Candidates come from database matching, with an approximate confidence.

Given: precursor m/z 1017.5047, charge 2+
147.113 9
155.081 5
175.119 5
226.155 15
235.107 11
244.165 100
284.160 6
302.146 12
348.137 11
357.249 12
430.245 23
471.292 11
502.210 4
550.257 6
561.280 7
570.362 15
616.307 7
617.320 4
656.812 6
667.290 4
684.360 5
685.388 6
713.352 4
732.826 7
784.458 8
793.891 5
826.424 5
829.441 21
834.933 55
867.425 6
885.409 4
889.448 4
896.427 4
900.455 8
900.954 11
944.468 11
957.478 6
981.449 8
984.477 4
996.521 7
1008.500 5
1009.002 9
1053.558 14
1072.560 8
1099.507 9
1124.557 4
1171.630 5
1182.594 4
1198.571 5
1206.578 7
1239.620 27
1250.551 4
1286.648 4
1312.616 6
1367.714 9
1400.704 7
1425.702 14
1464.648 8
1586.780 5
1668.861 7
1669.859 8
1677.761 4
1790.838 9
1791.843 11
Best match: FSMPGFKGEGPDVDVNLPK
Posterior probability: 99%
Chemical formula: C92H140N22O28S
Calculated mass: 2032.9928 Da
Error: +1.0 ppm
Intensity explained: 70%
Cleavages seen: 13 of 18
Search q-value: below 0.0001
Measured neutral mass: 2032.995 Da
Order not shown by the fragments: F1-S2, P4-F6, G10-D12
Labelled peaks: y1 at 147.113 | int. PG at 155.081 | y2-H2O at 226.155 | b2 at 235.107 | y2 at 244.165 | b3-H2O at 348.137 | y3 at 357.249 | int. PGFK at 430.245 | y4 at 471.292 | b5-H2O at 502.210 | y5 at 570.362 | int. PGFKGE at 616.307 | b6 at 667.290 | y13(2+) at 684.360 | y6 at 685.388 | b14(2+) at 732.826 | y7 at 784.458 | y16-NH3(2+) at 826.424 | y16(2+) at 834.933 | y17(2+) at 900.455 | y17(2+) isotope at 900.954 | b9 at 981.449 | prec-H2O(2+) at 1008.500 | prec-H2O(2+) isotope at 1009.002 | y10 at 1053.558 | y11 at 1182.594 | y12 at 1239.620 | b12 at 1250.551 | y13 at 1367.714 | b14 at 1464.648 | y16 at 1668.861 | y16 isotope at 1669.859 | b16 at 1677.761 | b17 at 1790.838 | b17 isotope at 1791.843
Apparently also in the isolation window: TSIFWNDVKDPVSIEER, charge 2, m/z 1018.01; its peaks: y1 at 175.119 | y7 at 829.441 | y8 at 944.468 | y9 at 1072.560 | y10 at 1171.630 | b10 at 1206.578 | y12 at 1400.704 | y13 at 1586.780

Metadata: The study covers Homo sapiens and Mus musculus. The proteins underwent trypsin digestion. MS instrument: Q Exactive.